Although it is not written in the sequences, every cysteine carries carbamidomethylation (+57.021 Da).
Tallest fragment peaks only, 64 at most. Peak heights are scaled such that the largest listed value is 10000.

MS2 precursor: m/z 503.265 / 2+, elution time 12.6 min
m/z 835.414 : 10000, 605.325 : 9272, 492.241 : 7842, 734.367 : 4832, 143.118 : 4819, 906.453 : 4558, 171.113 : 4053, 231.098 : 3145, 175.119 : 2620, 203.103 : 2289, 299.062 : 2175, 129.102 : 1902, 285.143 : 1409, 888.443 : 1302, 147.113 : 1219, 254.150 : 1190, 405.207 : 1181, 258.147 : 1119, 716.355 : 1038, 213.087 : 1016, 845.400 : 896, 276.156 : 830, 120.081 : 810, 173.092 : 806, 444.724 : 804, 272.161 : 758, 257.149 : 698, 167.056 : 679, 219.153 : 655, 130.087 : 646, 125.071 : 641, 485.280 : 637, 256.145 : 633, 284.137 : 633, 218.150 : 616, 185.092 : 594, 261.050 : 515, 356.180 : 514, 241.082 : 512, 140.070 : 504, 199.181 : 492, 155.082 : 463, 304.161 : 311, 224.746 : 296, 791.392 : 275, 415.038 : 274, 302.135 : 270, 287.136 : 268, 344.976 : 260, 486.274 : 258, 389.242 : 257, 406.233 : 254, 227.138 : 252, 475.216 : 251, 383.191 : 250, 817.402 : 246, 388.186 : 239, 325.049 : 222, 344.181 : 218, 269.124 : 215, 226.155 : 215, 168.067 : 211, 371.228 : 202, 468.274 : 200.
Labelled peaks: {"y1": 175.119, "y2": 304.161, "y3": 405.207, "y4": 492.241, "y5": 605.325, "y6": 734.367, "y7": 835.414, "y8": 906.453, "b2": 171.113, "b3": 272.161, "y2-NH3": 287.136, "y3-NH3": 388.186, "y4-NH3": 475.216, "y6-H2O": 716.355, "y7-H2O": 817.402, "y8-H2O": 888.443, "y8-H2O²⁺": 444.724, "b3-H2O": 254.150, "b4-H2O": 383.191, "a2": 143.118, "internal AT-H2O": 155.082, "internal AT": 173.092, "internal TE-CO": 203.103, "internal TE-H2O": 213.087, "internal TE": 231.098, "internal ATE": 302.135, "internal TEI": 344.181}
Candidates:
- VATEISTER (0.99)
PTMs: none; Calculated monoisotopic mass: 1004.5138 Da; Cleavages seen: 8 of 8; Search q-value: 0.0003; Order not shown by the fragments: none

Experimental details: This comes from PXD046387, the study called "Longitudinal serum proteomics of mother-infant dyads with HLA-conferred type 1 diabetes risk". Biological source: Homo sapiens. Experimental condition: material: serum; clinical group: HLA-conferred type 1 diabetes risk. Enzyme: trypsin. For these measurements the instrument was Q Exactive HF and fragmentation was done by HCD.